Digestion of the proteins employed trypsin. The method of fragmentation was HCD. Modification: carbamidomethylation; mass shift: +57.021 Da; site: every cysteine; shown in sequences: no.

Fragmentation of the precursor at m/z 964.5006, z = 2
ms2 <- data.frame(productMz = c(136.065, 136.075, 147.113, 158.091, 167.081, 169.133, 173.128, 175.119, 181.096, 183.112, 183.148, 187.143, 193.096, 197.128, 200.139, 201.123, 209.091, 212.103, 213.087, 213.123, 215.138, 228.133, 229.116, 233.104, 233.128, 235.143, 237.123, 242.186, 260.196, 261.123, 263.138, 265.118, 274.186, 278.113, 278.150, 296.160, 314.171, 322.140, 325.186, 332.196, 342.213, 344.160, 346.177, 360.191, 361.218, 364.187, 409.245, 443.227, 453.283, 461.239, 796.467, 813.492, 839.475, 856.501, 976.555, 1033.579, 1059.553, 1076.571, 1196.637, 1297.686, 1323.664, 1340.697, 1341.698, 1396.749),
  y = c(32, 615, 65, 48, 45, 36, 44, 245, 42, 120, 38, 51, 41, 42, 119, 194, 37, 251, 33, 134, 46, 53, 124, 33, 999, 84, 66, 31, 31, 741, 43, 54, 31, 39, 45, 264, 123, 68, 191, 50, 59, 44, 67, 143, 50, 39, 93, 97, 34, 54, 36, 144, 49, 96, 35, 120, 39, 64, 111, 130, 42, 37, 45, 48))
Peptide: none found
Neutral mass: 1926.987 Da